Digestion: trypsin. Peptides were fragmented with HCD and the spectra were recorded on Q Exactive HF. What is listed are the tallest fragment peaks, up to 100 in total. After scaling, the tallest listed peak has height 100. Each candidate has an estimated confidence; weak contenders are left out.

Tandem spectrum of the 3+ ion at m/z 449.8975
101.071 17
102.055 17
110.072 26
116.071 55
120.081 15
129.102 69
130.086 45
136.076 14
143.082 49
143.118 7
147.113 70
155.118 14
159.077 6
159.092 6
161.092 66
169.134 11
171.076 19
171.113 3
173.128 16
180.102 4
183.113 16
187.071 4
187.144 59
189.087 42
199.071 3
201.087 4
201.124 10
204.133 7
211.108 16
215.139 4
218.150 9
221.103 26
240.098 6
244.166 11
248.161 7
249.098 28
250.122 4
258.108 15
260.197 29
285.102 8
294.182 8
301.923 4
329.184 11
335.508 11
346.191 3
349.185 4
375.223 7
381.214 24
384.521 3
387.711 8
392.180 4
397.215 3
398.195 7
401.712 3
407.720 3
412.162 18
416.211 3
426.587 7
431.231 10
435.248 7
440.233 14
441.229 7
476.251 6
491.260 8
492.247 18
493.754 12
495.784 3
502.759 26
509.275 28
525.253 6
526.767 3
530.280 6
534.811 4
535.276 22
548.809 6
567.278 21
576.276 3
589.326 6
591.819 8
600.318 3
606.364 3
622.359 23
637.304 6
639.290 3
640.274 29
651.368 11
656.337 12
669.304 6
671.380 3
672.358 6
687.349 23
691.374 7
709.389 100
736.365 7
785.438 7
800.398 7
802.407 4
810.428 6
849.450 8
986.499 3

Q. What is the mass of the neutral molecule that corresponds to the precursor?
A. 1346.671 Da, found by subtracting 1.00728 from the m/z and multiplying the difference by 3.

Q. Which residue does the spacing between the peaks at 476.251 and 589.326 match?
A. The match is leucine or isoleucine (L/I): gap 113.075, residue mass 113.084.

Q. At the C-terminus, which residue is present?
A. That is lysine (K).

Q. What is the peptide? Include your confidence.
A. TIM(ox)HLM(ox)INNTK (prob. 0.99)

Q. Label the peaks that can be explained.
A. immonium H (110.07) | y2-NH3++ (116.07) | y1-H2O+ (129.10) | y1-NH3+ (130.09) | y1+ (147.11) | a2+ (187.14) | b2+ (215.14) | y2+ (248.16) | b4++ (250.12) | y4+ (476.25) | y8++ (493.75) | y9-CH4SO++ (535.28) | y9++ (567.28) | y5+ (589.33) | y6+ (736.37) | y7+ (849.45) | b8+ (986.50)